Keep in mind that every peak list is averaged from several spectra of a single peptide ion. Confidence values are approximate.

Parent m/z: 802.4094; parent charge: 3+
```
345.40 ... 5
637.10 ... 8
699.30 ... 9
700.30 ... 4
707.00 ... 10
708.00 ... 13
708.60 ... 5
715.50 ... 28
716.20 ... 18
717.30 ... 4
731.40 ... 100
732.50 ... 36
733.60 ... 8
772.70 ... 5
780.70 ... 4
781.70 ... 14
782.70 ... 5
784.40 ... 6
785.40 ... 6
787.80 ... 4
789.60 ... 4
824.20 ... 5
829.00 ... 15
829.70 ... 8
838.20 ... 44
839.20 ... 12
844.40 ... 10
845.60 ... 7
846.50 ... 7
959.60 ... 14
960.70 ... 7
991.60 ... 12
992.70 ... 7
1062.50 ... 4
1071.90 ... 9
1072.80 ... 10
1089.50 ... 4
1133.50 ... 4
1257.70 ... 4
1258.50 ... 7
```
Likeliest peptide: FDPENIKDSSPLAFIPFSAGPR
Posterior probability: 90%
Not ruled out: none
Modifications: none
Molecular formula: C111H165N27O33
Matched intensity: 61%
Species: Rattus norvegicus
Order taken from the database: F1-D2, P3-I6, K7-S10, P11-L12, F14-I15, P16-R22
Peak identities: 731.40: y7; 991.60: y9; 1062.50: y10; 637.10: y12++; 1071.90: y20++; 716.20: b6; 1133.50: b10; 708.00: b13++; 838.20: b15++; 829.00: b15-H2O++; 781.70: y15++ or b14++; 844.40: y8 or b7; 717.30: b6 13C; 732.50: y7 13C; 992.70: y9 13C

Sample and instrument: Sample origin: Rattus norvegicus. How were the ions fragmented? By CID. The fragment scans are low resolution (about ±0.5 m/z).